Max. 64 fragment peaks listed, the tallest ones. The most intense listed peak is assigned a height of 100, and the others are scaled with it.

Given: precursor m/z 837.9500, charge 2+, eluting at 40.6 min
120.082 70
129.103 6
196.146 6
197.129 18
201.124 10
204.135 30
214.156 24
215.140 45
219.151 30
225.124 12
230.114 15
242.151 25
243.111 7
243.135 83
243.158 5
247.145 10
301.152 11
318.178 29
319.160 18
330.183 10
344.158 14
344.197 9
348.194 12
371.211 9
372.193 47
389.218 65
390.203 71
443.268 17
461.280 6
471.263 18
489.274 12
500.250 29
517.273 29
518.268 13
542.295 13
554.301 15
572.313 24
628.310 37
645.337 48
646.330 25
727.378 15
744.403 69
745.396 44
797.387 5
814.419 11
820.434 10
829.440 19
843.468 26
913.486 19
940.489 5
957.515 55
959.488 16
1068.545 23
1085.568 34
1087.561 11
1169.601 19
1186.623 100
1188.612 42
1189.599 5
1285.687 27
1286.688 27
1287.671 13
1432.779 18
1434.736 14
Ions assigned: y2 +GK at 204.135 | y3 +N at 318.178 | y4 +A at 389.218 | y5 +Q at 517.273 | y6 +Q at 645.337 | y7 +V at 744.403 | y8 +V at 843.468 | y9 +N at 957.515 | y10 +Q at 1085.568 | y11 +T at 1186.623 | y12 +V at 1285.687 | y13 +F at 1432.779 | b2 +Q[+0.9840]L at 243.135 | b3 +F at 390.203 | b4 +V at 489.274 | b11 at 1286.688 | y1-H2O at 129.103 | y3-NH3 at 301.152 | y5-NH3 at 500.250 | y6-NH3 at 628.310 | y7-NH3 at 727.378 | y9-NH3 at 940.489 | y10-NH3 at 1068.545 | y11-NH3 at 1169.601 | b2-H2O at 225.124 | b3-H2O at 372.193 | b4-H2O at 471.263 | b5-H2O at 572.313 | b7-H2O at 814.419 | b8-H2O at 913.486 | a2 at 215.140 | a4 at 461.280 | precursor-NH3^2 at 829.440 | int(VT) at 201.124 | int(FV-CO) at 219.151 | int(TQ) at 230.114 | int(QN) at 243.111 | int(FV) at 247.145 | int(FVT-H2O) at 330.183 | int(TQN) at 344.158 | int(FVT) at 348.194 | imm(F) at 120.082
Rank 1: Q[+0.9840]LFVTQNVVQQANGK
Est. probability: 0.99
Modifications: deamidation on Q1 | Monoisotopic mass: 1673.8737 Da | Precursor mass error: +7.0 ppm | Share of listed intensity explained: 78% | Bonds covered: 12 of 14 | Protein match: Cell division cycle protein 20 homolog B (CDC20B, Q86Y33) | Location: 167-181 | Species: Homo sapiens | Neutral mass: 1673.885 Da | Order taken from the database: Q1-L2, G14-K15

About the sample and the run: The sample under study is from Homo sapiens. enzyme=trypsin. How were the ions fragmented? By HCD.